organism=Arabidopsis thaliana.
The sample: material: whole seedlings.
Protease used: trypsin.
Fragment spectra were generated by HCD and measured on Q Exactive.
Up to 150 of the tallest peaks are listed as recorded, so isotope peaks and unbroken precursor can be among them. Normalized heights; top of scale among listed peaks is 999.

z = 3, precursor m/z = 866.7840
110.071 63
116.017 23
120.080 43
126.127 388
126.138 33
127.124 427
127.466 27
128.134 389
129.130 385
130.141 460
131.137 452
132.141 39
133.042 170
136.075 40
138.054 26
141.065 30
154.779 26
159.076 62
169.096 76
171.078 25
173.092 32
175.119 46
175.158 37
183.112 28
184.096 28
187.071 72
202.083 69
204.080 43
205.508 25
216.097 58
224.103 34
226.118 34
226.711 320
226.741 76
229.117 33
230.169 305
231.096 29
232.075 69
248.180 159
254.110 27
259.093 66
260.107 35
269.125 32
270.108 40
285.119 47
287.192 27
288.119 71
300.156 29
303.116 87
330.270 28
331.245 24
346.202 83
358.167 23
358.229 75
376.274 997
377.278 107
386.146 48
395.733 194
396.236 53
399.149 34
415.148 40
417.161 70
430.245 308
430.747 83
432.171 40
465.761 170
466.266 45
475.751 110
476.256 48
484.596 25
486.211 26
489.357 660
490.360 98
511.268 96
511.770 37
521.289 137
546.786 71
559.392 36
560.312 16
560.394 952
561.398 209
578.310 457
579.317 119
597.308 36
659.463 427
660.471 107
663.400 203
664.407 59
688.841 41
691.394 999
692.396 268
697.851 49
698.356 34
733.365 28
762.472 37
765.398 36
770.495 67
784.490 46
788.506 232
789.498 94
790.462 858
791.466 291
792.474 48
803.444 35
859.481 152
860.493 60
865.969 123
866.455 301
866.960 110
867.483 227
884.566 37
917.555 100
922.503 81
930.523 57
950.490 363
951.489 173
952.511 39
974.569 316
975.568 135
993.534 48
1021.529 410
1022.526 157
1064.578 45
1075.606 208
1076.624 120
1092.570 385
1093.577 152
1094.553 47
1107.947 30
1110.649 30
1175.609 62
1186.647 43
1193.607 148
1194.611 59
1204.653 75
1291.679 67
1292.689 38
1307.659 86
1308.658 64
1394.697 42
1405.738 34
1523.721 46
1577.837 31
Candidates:
1) [+229.1629]-GAYGIVC[+57.0215]AATNSETGEEVAIK[+229.1629] - very strong, 99%
Elemental formula: C106[13C]8H186N26[15N]2O38S; Calculated mass: 2597.3413 Da; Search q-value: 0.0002; Neutral mass: 2597.330 Da; Order not fixed by the main ion series: none
Interpreted peaks: reporter 126.127, reporter 127.124, reporter 128.134, reporter 129.130, reporter 130.141, reporter 131.137, reporter+i 132.141, imm(C(cam)) 133.042, imm(Y) 136.075, internal TG-H2O 141.065, internal TG 159.076, internal AT 173.092, internal GE 187.071, internal NS 202.083, internal C[+57.0215]A-CO 204.080, internal TN 216.097, internal EV 229.117, tag ion 230.169, internal ET 231.096, internal C[+57.0215]A 232.075, internal EE 259.093, internal VC[+57.0215] 260.107, internal ETG-H2O 270.108, b1 287.192, internal ETG 288.119, internal EVA 300.156, internal AATN 358.167, b2 358.229, y1 376.274, y1+i 377.278, internal ETGE 417.161, internal TNSE 432.171, y2 489.357, y2+i 490.360, b3 521.289, y3 560.394, y3+i 561.398, b4 578.310, b4+i 579.317, y4 659.463, y4+i 660.471, a5 663.400, a5+i 664.407, b5 691.394, b5+i 692.396, a6 762.472, y5-H2O 770.495, y5 788.506, y5+i 789.498, b6 790.462, b6+i 791.466, b6+2i 792.474, y6 917.555, a7 922.503, b7 950.490, b7+i 951.489, y7 974.569, y7+i 975.568, a8 993.534, b8 1021.529, b8+i 1022.526, a9 1064.578, y8 1075.606, y8+i 1076.624, b9 1092.570, b9+i 1093.577, b10-H2O 1175.609, y9-H2O 1186.647, b10 1193.607, b10+i 1194.611, y9 1204.653, y10 1291.679, y10+i 1292.689, b11 1307.659, b11+i 1308.658, b12 1394.697, y11 1405.738, b13 1523.721, y13 1577.837